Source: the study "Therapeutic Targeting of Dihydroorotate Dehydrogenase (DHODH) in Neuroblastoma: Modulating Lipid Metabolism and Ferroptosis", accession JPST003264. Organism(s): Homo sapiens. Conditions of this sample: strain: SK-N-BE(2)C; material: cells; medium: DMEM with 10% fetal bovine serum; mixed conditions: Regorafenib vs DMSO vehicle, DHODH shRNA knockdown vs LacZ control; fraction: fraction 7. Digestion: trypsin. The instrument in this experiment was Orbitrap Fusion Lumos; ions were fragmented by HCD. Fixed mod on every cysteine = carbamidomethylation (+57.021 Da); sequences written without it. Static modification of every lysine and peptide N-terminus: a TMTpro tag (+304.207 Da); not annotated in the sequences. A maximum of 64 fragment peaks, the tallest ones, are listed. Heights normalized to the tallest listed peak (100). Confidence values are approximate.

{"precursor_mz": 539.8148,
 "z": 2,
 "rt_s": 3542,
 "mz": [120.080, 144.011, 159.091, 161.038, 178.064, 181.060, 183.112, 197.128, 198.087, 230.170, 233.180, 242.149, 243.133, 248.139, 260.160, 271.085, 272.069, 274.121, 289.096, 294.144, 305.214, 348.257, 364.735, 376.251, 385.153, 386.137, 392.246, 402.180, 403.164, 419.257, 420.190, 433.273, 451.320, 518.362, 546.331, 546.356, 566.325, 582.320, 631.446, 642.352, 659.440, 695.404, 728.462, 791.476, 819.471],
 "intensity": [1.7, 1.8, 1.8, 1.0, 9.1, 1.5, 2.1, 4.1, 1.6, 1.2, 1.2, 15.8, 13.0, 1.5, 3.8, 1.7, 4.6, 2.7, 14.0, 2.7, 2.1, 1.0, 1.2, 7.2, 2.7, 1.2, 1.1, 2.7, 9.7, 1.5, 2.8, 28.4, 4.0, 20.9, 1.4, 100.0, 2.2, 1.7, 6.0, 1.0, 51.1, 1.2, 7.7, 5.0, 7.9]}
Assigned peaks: 260.16 y2, 420.19 y3, 376.25 b1, 433.27 b2, 546.36 b3, 659.44 b4, 819.47 b5, 242.15 y2-18, 243.13 y2-17, 402.18 y3-18, 403.16 y3-17, 348.26 a1, 518.36 a3, 631.45 a4, 791.48 a5, 274.12 IC internal, 289.10 CQ internal, 305.21 intact tag
Proposed sequence: AGIICQL (95%)
Precursor mass error: -2.5 ppm; Explained intensity: 82%; Backbone bonds with an ion: 5 of 6; Measured neutral mass: 1077.615 Da; Residues whose order the peaks leave open: Q6-L7